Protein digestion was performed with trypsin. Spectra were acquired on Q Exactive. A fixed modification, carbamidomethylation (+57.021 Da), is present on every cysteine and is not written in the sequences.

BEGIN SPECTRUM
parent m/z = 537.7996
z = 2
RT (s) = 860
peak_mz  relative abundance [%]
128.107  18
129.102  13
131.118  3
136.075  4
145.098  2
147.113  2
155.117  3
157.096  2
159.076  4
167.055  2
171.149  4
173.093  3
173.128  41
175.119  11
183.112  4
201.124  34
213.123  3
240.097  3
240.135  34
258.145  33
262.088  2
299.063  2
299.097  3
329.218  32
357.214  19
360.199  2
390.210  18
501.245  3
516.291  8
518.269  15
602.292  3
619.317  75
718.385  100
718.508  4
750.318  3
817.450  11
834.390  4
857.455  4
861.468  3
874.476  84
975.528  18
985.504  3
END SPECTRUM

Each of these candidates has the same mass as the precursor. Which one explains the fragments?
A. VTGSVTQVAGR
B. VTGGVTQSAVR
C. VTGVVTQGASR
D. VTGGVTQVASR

Answer: C

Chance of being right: 0.99
Fragment matches: 718.385 is y_7, 874.476 is y_9, 619.317 is y_6, 173.128 is a_2, 201.124 is b_2, 240.135 is b_3-H2O, 258.145 is b_3, 329.218 is a_4, 357.214 is b_4, 975.528 is y_10, 390.210 is y_4, 518.269 is y_5, 129.102 is internal-GV-CO, 817.450 is y_8, 175.119 is y_1, 159.076 is internal-TG, 857.455 is y_9-NH3, 183.112 is b_2-H2O, 602.292 is y_6-NH3, 501.245 is y_5-NH3, 157.096 is internal-GV